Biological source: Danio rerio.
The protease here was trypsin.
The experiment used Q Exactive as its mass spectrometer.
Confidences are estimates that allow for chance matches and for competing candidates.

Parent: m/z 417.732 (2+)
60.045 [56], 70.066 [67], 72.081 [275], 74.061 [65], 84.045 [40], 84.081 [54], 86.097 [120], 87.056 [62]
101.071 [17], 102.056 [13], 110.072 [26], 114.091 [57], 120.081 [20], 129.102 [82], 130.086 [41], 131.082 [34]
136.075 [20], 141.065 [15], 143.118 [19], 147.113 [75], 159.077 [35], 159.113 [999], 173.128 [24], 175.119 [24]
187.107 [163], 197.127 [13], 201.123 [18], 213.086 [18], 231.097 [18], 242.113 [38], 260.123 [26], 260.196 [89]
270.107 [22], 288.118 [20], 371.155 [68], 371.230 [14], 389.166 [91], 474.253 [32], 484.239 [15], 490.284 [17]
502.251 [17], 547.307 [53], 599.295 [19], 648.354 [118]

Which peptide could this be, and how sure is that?
1) SVTSEAIK (fairly high)

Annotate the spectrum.
a1 (60.045) | imm. V (72.081) | imm. T (74.061) | imm. E-H2O (84.045) | imm. K-NH3 (84.081) | imm. L/I (86.097) | imm. E (102.056) | y1-H2O (129.102) | y1-NH3 (130.086) | y1 (147.113) | a2 (159.113) | internal-VT-CO (173.128) | b2 (187.107) | internal-VT (201.123) | y2 (260.196) | internal-SEA-H2O (270.107) | internal-SEA (288.118) | internal-TSEA (389.166) | y5 (547.307) | y6 (648.354)

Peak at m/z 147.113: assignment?
Identity of m/z 147.113: y1 - the last residue (K), charge 1+.

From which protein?
Glutathione S-transferase kappa (gstk1, Q6DGU9), residues 173 to 180.

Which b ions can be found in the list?
b2.